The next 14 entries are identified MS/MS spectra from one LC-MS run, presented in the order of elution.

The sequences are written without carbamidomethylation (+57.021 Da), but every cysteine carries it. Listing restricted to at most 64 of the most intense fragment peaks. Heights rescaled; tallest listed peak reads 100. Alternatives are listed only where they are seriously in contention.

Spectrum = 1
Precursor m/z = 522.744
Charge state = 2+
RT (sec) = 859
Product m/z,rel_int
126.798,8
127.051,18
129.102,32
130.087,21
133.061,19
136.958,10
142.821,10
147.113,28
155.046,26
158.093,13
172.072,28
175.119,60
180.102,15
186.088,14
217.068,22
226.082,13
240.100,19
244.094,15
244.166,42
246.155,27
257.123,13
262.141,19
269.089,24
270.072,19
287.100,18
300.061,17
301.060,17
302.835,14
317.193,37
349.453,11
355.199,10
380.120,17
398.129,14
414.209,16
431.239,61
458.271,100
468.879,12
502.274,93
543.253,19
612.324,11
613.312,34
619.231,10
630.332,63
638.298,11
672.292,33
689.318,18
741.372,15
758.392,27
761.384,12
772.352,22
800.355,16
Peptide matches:
- GNDQQANAAR (99%)
Fragment ions: [(155.046, "b2-17"), (158.093, "y1-17"), (172.072, "b2"), (175.119, "y1"), (186.088, "int AN"), (244.094, "int DQ"), (246.155, "y2"), (257.123, "int QQ"), (269.089, "b3-18"), (270.072, "b3-17"), (287.100, "b3"), (317.193, "y3"), (398.129, "b4-17"), (414.209, "y4-17"), (431.239, "y4"), (502.274, "y5"), (613.312, "y6-17"), (630.332, "y6"), (741.372, "y7-17"), (758.392, "y7")]

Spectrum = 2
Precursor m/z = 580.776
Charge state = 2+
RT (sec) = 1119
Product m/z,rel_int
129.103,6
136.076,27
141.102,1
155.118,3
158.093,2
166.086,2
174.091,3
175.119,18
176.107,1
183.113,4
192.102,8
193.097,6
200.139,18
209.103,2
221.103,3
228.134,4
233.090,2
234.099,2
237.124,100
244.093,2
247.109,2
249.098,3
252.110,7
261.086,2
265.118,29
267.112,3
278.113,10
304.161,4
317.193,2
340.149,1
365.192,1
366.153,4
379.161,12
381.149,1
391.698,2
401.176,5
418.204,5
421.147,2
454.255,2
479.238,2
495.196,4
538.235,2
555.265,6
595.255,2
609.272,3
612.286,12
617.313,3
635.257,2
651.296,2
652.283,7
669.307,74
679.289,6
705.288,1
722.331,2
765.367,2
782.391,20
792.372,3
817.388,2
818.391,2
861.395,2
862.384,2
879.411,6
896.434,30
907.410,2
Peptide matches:
- TYNIGGHNER (99%)
Fragment ions: [(136.076, "immonium Y"), (158.093, "y1-17"), (175.119, "y1"), (200.139, "int NI-28"), (228.134, "int NI"), (237.124, "a2"), (244.093, "int NE"), (247.109, "b2-18"), (252.110, "int HN"), (265.118, "b2"), (278.113, "int YN"), (304.161, "y2"), (365.192, "int IGGH"), (366.153, "int GGHN"), (379.161, "b3"), (381.149, "int HNE"), (391.698, "y7^2"), (401.176, "y3-17"), (418.204, "y3"), (538.235, "y4-17"), (555.265, "y4"), (595.255, "y5-17"), (612.286, "y5"), (651.296, "y6-18"), (652.283, "y6-17"), (669.307, "y6"), (765.367, "y7-17"), (782.391, "y7"), (879.411, "y8-17"), (896.434, "y8")]

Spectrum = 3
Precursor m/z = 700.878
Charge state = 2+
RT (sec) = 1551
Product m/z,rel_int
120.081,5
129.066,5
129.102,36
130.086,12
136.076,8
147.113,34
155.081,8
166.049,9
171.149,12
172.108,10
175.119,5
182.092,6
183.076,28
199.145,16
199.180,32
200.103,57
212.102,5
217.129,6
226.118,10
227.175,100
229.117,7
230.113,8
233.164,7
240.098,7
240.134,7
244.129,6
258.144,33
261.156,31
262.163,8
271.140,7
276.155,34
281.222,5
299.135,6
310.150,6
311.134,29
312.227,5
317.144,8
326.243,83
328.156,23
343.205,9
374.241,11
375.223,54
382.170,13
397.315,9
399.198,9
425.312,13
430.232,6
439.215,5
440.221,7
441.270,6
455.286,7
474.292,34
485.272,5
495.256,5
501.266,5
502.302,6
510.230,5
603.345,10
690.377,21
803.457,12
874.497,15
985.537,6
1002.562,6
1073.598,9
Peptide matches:
- AQQAQALSTQINK (99%)
Fragment ions: [(129.102, "y1-18"), (130.086, "y1-17"), (147.113, "y1"), (172.108, "a2"), (182.092, "b2-18"), (183.076, "b2-17"), (200.103, "b2"), (244.129, "y2-17"), (261.156, "y2"), (271.140, "int AQA"), (299.135, "int STQ-18"), (310.150, "b3-18"), (311.134, "b3-17"), (317.144, "int STQ"), (328.156, "b3"), (374.241, "y3"), (382.170, "b4-17"), (399.198, "b4"), (430.232, "int LSTQ"), (485.272, "y4-17"), (502.302, "y4"), (510.230, "b5-17"), (603.345, "y5"), (690.377, "y6"), (803.457, "y7"), (874.497, "y8"), (985.537, "y9-17"), (1002.562, "y9"), (1073.598, "y10")]

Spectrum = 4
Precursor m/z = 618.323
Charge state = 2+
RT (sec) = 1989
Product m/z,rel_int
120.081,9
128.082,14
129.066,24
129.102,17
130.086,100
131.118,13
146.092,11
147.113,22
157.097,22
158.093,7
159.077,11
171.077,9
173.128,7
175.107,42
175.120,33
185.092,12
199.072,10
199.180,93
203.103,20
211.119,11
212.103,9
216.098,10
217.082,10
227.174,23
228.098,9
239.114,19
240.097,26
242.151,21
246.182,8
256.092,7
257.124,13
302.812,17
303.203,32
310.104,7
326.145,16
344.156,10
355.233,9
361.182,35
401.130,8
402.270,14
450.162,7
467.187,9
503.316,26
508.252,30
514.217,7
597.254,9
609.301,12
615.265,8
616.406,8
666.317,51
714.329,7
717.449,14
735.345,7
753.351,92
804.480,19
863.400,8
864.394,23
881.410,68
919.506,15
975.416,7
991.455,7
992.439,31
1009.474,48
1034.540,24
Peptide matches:
- LLQQSGTFGER (99%)
Fragment ions: [(120.081, "immonium F"), (158.093, "y1-17"), (159.077, "int GT"), (175.120, "y1"), (199.180, "a2"), (216.098, "int QS"), (227.174, "b2"), (242.151, "int LQ"), (257.124, "int QQ"), (344.156, "y3-17"), (355.233, "b3"), (361.182, "y3"), (508.252, "y4"), (609.301, "y5"), (666.317, "y6"), (735.345, "y7-18"), (753.351, "y7"), (863.400, "y8-18"), (864.394, "y8-17"), (881.410, "y8"), (991.455, "y9-18"), (992.439, "y9-17"), (1009.474, "y9")]

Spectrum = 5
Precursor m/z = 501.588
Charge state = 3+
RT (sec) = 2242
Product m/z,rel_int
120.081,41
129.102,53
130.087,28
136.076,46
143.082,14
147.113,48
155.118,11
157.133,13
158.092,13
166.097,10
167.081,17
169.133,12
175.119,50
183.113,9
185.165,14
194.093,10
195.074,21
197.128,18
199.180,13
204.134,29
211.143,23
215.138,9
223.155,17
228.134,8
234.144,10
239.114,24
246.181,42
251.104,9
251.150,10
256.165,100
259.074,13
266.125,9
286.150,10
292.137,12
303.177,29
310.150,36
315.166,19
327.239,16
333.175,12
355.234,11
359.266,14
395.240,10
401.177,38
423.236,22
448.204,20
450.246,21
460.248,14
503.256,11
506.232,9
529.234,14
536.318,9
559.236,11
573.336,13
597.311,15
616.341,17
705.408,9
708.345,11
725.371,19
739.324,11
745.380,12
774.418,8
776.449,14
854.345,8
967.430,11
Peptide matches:
- IATHIIDYQDEGK (98%)
Fragment ions: [(129.102, "y1-18"), (130.087, "y1-17"), (136.076, "immonium Y"), (147.113, "y1"), (157.133, "a2"), (204.134, "y2"), (292.137, "int ATH-18"), (310.150, "int ATH"), (315.166, "y3-18"), (333.175, "y3"), (395.240, "a4"), (423.236, "b4"), (448.204, "y4"), (536.318, "b5"), (559.236, "y5-17"), (739.324, "y6"), (854.345, "y7"), (967.430, "y8")]
Looks chimeric with: QM[+15.9949]QFFGAR/2 at m/z 500.74, with y1 175.119, y3 303.177, y4 450.246, y5 597.311, y6 725.371

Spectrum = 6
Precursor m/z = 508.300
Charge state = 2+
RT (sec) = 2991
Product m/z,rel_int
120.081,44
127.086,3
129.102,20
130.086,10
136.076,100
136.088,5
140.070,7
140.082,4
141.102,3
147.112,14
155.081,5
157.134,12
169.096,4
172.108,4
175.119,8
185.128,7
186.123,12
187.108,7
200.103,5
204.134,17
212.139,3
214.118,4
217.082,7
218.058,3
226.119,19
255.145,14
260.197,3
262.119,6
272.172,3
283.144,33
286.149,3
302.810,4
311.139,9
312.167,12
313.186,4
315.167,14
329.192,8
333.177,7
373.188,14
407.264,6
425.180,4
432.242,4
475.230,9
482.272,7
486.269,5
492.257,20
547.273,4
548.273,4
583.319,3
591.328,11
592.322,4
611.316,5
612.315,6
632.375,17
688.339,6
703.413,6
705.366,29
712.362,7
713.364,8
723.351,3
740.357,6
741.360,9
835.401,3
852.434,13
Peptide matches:
- IAQAPQFLK (99%)
Fragment ions: [(120.081, "immonium F"), (129.102, "y1-18"), (130.086, "y1-17"), (147.112, "y1"), (157.134, "a2"), (185.128, "b2"), (260.197, "y2"), (313.186, "b3"), (373.188, "int PQF"), (407.264, "y3"), (486.269, "int PQFL"), (591.328, "b6-18"), (632.375, "y5"), (703.413, "y6")]
Looks chimeric with: YFNVYGPR/2 at m/z 508.25, with y1 175.119, y2 272.172, b2 311.139, y3 329.192, b3 425.180, y4 492.257, y6 705.366, y7 852.434

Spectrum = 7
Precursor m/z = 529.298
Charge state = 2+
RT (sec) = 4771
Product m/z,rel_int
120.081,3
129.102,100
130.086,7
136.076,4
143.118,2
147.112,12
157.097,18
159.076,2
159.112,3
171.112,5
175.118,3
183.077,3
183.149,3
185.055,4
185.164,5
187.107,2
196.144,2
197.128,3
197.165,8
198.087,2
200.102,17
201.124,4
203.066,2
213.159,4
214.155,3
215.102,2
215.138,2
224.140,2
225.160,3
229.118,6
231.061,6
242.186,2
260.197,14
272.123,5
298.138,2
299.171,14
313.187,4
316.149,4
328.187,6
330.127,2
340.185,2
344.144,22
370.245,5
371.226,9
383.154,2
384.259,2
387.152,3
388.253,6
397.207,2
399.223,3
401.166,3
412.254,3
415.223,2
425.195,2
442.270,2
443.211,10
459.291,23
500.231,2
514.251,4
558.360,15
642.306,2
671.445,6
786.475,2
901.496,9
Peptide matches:
- GVDDLVAQIK (99%)
Fragment ions: [(129.102, "a2"), (130.086, "y1-17"), (143.118, "int VA-28"), (147.112, "y1"), (157.097, "b2"), (171.112, "int VA"), (185.164, "int LV-28"), (187.107, "int VD-28"), (200.102, "int AQ"), (201.124, "int DL-28"), (203.066, "int DD-28"), (213.159, "int LV"), (215.102, "int VD"), (229.118, "int DL"), (231.061, "int DD"), (242.186, "y2-18"), (260.197, "y2"), (272.123, "b3"), (299.171, "int VAQ"), (313.187, "int AQI"), (328.187, "int DLV"), (330.127, "int VDD"), (344.144, "int DDL"), (370.245, "y3-18"), (371.226, "y3-17"), (387.152, "b4"), (388.253, "y3"), (399.223, "int DLVA"), (412.254, "int LVAQ"), (443.211, "int VDDL"), (459.291, "y4"), (500.231, "b5"), (558.360, "y5"), (671.445, "y6"), (786.475, "y7"), (901.496, "y8")]

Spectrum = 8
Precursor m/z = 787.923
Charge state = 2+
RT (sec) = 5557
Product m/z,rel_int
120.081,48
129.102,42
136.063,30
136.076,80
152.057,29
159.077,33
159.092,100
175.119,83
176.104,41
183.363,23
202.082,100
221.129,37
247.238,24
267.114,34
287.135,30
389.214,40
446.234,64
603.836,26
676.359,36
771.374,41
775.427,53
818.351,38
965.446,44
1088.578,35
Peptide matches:
- TGQSIDVVVSSLGNAK (90%)
Fragment ions: [(129.102, "y1-18"), (159.077, "b2"), (287.135, "b3"), (389.214, "y4"), (676.359, "y7"), (775.427, "y8"), (1088.578, "y11")]

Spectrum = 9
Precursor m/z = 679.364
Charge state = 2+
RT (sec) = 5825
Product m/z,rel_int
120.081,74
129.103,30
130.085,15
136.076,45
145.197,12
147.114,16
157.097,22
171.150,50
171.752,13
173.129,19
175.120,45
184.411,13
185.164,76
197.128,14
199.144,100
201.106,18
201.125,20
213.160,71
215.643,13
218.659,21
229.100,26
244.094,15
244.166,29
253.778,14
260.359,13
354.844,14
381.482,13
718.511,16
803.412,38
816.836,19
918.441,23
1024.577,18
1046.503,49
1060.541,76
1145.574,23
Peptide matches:
- LVVGADGANSWLR (90%)
Fragment ions: [(175.120, "y1"), (185.164, "a2"), (213.160, "b2"), (244.094, "int GAD"), (803.412, "y7"), (918.441, "y8"), (1046.503, "y10"), (1145.574, "y11")]

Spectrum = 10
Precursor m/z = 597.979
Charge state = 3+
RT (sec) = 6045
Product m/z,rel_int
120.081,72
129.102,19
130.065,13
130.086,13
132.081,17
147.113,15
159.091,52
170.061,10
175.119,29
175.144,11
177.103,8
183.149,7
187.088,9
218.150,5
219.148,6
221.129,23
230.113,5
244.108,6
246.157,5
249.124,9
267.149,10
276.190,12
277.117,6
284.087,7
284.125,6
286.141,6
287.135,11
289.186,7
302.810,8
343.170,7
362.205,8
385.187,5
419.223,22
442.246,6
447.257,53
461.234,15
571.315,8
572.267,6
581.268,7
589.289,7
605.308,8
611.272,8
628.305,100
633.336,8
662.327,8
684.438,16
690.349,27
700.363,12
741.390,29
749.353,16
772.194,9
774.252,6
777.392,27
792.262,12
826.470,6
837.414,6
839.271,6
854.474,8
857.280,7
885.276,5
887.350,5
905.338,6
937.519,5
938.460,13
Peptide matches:
- RADVADLITFTQGDAAK (99%)
Fragment ions: [(120.081, "immonium F"), (129.102, "y1-18"), (130.086, "y1-17"), (147.113, "y1"), (218.150, "y2"), (221.129, "int TF-28"), (230.113, "int TQ"), (249.124, "int TF"), (286.141, "y6-18^2"), (287.135, "int TQG"), (289.186, "y3"), (343.170, "b3"), (362.205, "int ITF"), (419.223, "b8-17^2"), (442.246, "b4"), (461.234, "y5"), (572.267, "y6-17"), (589.289, "y6"), (611.272, "b6-17"), (628.305, "b6"), (690.349, "y7"), (741.390, "b7"), (837.414, "y8"), (854.474, "b8"), (937.519, "b9-18"), (938.460, "y9")]

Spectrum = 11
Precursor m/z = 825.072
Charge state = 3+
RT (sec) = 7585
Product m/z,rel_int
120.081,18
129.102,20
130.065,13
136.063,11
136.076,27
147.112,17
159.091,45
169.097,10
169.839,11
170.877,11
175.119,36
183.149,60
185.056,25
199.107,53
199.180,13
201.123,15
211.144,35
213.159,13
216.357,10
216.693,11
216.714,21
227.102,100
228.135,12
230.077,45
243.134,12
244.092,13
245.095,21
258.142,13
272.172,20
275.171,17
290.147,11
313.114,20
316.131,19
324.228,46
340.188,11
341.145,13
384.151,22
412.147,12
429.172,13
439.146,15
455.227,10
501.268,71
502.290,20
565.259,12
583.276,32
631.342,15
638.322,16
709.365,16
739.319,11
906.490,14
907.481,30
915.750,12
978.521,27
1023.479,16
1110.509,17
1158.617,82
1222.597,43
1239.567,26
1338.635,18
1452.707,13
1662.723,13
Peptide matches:
- DNPEINEPILVESWQAHPEQK (90%)
Fragment ions: [(129.102, "y1-18"), (147.112, "y1"), (159.091, "immonium W"), (230.077, "b2"), (258.142, "y2-17"), (275.171, "y2"), (324.228, "int PIL"), (340.188, "int PEI"), (341.145, "int NPE"), (439.146, "b4-17"), (501.268, "y4"), (638.322, "y5"), (709.365, "y6"), (1239.567, "y10"), (1338.635, "y11")]

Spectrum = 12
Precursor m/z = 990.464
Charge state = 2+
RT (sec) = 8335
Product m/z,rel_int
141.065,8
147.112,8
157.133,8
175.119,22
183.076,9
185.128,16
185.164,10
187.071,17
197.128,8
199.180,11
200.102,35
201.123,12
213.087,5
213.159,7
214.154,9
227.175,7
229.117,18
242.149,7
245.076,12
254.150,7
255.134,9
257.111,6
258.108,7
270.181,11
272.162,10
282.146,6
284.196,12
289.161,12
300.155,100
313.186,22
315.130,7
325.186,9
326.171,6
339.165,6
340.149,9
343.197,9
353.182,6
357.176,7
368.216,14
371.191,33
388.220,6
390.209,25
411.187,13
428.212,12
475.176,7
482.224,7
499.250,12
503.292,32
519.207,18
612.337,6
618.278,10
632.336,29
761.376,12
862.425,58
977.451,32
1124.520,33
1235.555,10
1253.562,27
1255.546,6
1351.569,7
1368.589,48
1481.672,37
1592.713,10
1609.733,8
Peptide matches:
- ADLAQLDEFDTEELTNR (99%)
Fragment ions: [(157.133, "int LA-28"), (175.119, "y1"), (185.128, "int LA"), (187.071, "b2"), (200.102, "int AQ"), (201.123, "int DL-28"), (214.154, "int QL-28"), (229.117, "int DL"), (242.149, "int QL"), (245.076, "int DE"), (272.162, "a3"), (282.146, "b3-18"), (289.161, "y2"), (300.155, "b3"), (313.186, "int LAQ"), (343.197, "a4"), (353.182, "b4-18"), (357.176, "int QLD"), (371.191, "b4"), (390.209, "y3"), (428.212, "int DLAQ"), (482.224, "b5-17"), (499.250, "b5"), (503.292, "y4"), (612.337, "b6"), (618.278, "y10-18^2"), (632.336, "y5"), (761.376, "y6"), (862.425, "y7"), (977.451, "y8"), (1124.520, "y9"), (1235.555, "y10-18"), (1253.562, "y10"), (1351.569, "y11-17"), (1368.589, "y11"), (1481.672, "y12"), (1592.713, "y13-17"), (1609.733, "y13")]

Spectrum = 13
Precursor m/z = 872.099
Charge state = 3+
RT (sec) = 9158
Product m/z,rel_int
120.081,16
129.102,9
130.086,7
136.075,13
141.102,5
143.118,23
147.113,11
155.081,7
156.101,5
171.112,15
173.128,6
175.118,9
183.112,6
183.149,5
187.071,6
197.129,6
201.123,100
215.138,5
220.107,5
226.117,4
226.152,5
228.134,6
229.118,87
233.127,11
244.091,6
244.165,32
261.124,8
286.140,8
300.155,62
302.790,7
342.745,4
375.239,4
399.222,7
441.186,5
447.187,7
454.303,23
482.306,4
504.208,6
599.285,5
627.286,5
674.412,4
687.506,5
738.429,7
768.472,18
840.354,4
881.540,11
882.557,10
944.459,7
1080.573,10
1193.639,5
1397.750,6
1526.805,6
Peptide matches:
- DIAVADGPYGEEGFIVQDFHPLPK (90%)
Fragment ions: [(120.081, "immonium F"), (129.102, "y1-18"), (130.086, "y1-17"), (136.075, "immonium Y"), (143.118, "int AV-28"), (147.113, "y1"), (155.081, "int GP"), (171.112, "int AV"), (187.071, "int AD"), (201.123, "a2"), (228.134, "int VQ"), (229.118, "b2"), (233.127, "int PY-28"), (244.091, "int QD"), (244.165, "y2"), (261.124, "int PY"), (286.140, "int VAD"), (300.155, "b3"), (399.222, "b4"), (447.187, "int PYGE"), (454.303, "y4"), (738.429, "y6"), (1080.573, "y9"), (1397.750, "y12"), (1526.805, "y13")]

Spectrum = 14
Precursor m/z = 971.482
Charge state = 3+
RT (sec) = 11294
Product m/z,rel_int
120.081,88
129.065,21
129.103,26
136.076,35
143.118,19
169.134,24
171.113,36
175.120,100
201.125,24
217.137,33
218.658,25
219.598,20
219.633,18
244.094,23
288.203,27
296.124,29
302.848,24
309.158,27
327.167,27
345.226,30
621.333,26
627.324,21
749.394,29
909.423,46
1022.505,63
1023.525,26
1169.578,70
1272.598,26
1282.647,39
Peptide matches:
- MLGEGADFVVGIDPTQLFLCQFEAVR (90%)
Fragment ions: [(120.081, "immonium F"), (129.065, "int GA"), (143.118, "int LG-28"), (171.113, "int LG"), (175.120, "y1"), (217.137, "a2"), (244.094, "int GEG"), (309.158, "int PTQ-18"), (327.167, "int PTQ"), (345.226, "y3"), (621.333, "y5"), (749.394, "y6"), (909.423, "y7"), (1022.505, "y8"), (1169.578, "y9"), (1282.647, "y10")]

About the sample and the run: Species listed for the study: Candida albicans and Proteus mirabilis HI4320. Sample details: strain: HI4320; medium: KBM cell culture medium; treatment: none (unconditioned medium); time: 5 h. The digest was prepared with trypsin. Data were collected on Q Exactive HF.